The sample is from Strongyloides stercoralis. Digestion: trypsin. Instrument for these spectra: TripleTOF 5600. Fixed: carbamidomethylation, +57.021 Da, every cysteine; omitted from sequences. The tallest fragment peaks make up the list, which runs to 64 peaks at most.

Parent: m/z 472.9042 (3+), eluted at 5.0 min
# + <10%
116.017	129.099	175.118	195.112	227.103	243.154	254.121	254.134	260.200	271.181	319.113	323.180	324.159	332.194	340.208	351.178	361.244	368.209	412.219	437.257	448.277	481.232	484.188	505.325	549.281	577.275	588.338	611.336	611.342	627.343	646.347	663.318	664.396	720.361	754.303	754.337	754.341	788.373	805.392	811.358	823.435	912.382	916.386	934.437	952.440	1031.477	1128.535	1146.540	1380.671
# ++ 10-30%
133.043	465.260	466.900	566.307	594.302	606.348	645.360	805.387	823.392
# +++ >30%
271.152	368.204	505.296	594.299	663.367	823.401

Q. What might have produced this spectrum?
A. RNPPECGTGSTLK
P(correct): 99%

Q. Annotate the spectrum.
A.
594.299	b5
663.367	y7
271.152	b2
823.401	y8
368.204	b3
505.296	y5
566.307	a5
805.387	y8-H2O
606.348	y6
466.900	prec-H2O+++
645.360	y7-H2O
465.260	b4
133.043	imm. C(cam)
811.358	b7
934.437	y9-H2O
351.178	b3-NH3
260.200	y2
952.440	y9
227.103	internal-PE
448.277	y4
323.180	y7-H2O++
754.337	b6
1146.540	y11
361.244	y3
912.382	b8
243.154	a2
254.121	b2-NH3
646.347	y7-NH3
588.338	y6-H2O
577.275	b5-NH3
1128.535	y11-H2O
1031.477	y10-H2O
484.188	internal-PPEC
340.208	a3
195.112	internal-PP

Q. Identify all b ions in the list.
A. b2, b3, b4, b5, b6, b7 and b8.

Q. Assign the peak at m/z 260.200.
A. The identity of the m/z 260.200 peak is y2: the last 2 residues (LK), charge 1+.